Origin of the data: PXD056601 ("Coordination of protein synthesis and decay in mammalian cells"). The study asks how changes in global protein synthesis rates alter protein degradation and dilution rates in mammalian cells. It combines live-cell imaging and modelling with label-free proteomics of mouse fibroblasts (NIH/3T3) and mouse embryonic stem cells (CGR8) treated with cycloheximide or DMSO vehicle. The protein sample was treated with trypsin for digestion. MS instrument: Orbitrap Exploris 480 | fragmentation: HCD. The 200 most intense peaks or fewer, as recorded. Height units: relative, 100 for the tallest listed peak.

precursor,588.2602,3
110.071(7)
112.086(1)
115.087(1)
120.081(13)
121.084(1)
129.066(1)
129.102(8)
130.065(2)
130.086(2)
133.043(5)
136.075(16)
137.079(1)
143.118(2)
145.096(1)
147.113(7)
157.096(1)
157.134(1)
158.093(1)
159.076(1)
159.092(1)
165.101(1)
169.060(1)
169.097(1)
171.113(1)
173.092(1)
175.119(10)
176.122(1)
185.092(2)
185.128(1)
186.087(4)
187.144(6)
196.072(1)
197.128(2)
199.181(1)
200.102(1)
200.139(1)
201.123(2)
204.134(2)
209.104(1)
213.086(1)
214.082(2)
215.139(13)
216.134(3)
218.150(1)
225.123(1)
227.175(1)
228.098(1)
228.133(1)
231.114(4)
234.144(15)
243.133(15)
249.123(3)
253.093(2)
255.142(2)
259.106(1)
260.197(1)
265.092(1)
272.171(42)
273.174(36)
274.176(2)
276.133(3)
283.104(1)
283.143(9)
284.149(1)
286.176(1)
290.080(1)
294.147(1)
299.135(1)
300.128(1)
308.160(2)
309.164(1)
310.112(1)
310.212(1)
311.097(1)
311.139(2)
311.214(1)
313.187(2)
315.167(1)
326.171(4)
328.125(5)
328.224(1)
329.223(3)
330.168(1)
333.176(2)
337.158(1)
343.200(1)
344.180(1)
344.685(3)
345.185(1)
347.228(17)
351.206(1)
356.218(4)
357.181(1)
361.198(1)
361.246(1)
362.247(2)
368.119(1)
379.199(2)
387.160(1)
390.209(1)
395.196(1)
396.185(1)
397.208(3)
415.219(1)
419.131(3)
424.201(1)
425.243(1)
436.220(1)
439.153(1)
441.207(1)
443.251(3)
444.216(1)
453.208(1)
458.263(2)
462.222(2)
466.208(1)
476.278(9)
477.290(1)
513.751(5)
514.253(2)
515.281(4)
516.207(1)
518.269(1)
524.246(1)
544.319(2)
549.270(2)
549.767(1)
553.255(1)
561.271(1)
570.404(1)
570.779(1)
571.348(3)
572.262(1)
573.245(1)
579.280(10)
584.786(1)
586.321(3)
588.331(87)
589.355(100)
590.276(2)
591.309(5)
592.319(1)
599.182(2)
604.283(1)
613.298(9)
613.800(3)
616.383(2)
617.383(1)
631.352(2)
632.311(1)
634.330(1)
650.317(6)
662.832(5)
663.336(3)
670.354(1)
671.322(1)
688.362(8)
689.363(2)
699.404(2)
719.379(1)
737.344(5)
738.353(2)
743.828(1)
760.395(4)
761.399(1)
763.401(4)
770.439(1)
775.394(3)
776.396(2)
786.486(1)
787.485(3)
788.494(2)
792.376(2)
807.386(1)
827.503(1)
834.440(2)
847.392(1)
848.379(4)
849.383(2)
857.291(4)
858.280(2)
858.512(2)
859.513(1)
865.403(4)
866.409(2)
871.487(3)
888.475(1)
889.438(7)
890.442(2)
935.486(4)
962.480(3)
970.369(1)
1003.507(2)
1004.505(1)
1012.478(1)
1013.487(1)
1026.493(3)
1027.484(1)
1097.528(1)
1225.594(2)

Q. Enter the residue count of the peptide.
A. 15 residues in total.

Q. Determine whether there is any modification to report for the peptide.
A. Yes, the peptide carries carbamidomethylation on C3.

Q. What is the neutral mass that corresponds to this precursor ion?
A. In daltons, 1761.759, from (m/z − 1.00728) × 3.

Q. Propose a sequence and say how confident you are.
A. EFC[Carbamidomethyl]ADHDISPDTSLR
Certainty: almost certain

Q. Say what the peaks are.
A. 110.071 = imm H | 112.086 = imm R-NH3 | 120.081 = imm F | 121.084 = imm F iso1 | 133.043 = imm C(cam) | 158.093 = y1-NH3 | 175.119 = y1 | 176.122 = y1 iso1 | 249.123 = a2 | 259.106 = b2-H2O | 344.685 = y6++ | 345.185 = y6++ iso1 | 379.199 = y7-H2O++ | 476.278 = y4 | 591.309 = y5 | 670.354 = y6-H2O | 688.362 = y6 | 689.363 = y6 iso1 | 743.828 = y13++ | 775.394 = y7 | 776.396 = y7 iso1 | 857.291 = b7-H2O | 888.475 = y8 | 970.369 = b8-H2O | 1003.507 = y9 | 1004.505 = y9 iso1
Likely also present: YFQFQEEGK, charge 2, m/z 588.27; its peaks: 147.113 = y1 | 204.134 = y2 | 311.139 = b2 | 333.176 = y3 | 462.222 = y4 | 590.276 = y5 | 737.344 = y6 | 865.403 = y7 | 1012.478 = y8